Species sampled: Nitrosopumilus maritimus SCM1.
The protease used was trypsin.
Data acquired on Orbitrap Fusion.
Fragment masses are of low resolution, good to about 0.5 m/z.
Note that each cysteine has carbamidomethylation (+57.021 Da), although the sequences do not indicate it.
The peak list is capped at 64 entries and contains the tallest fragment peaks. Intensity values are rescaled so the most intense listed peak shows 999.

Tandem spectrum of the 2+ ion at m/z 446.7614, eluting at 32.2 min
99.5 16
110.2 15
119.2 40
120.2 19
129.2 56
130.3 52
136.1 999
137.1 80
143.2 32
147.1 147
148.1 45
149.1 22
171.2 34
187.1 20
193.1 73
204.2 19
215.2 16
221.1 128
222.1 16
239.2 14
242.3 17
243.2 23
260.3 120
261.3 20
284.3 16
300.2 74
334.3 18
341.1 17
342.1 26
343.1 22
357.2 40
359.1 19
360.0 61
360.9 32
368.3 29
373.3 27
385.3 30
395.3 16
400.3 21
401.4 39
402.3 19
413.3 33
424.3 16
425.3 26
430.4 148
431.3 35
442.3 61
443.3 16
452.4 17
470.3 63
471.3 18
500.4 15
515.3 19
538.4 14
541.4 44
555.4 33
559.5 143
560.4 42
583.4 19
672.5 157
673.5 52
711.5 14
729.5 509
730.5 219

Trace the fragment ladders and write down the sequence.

Precursor: m/z 446.7614; charge: 2+; neutral mass: 891.508 Da.

y ladder (C-terminus first), start = water + proton (19.018):
y1 147.1: +128.1 = K/Q
y2 260.3: +113.2 = L/I
y3 373.3: +113.0 = L/I
y4 430.4: +57.1 = G
y5 559.5: +129.1 = E
y6 672.5: +113.0 = L/I
y7 729.5: +57.0 = G
Difference between MH+ and the last y ion: 163.0 = Y

The spectrum is assigned to YGLEGLLK, calculated mass 891.507 Da. These steps cannot tell L from I or K from Q.

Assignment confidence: 99%
Fragment matches:
129.2 y1-H2O
147.1 y1
193.1 a2
221.1 b2
243.2 y2-NH3
260.3 y2
373.3 y3
413.3 y4-NH3
430.4 y4
431.3 y4 iso1
541.4 y5-H2O
559.5 y5
560.4 y5 iso1
672.5 y6
673.5 y6 iso1
729.5 y7
730.5 y7 iso1